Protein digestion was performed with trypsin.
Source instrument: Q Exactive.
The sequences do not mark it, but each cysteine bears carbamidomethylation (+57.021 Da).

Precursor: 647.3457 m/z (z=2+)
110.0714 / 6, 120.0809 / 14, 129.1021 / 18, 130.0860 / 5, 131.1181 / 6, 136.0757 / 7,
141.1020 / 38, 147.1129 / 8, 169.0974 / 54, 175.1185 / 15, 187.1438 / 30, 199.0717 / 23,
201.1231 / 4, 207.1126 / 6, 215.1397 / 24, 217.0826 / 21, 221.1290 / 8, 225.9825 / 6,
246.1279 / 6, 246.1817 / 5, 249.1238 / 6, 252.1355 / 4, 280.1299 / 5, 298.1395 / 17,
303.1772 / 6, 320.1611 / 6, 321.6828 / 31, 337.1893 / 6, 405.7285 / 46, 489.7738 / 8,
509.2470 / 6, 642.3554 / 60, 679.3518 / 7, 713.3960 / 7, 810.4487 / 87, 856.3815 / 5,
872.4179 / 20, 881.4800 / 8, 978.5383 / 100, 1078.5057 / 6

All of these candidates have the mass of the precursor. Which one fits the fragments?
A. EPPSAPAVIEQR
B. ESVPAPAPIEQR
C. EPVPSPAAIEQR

B: ESVPAPAPIEQR.

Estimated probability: 99%
Fragment ions: 141.10 int PA-CO, 169.10 int PA, 175.12 y(1), 199.07 b(2)-H2O, 217.08 b(2), 298.14 b(3)-H2O, 303.18 y(2), 337.19 int PAPA, 405.73 y(7)++, 489.77 y(9)++, 642.36 y(5), 713.40 y(6), 810.45 y(7), 881.48 y(8), 978.54 y(9)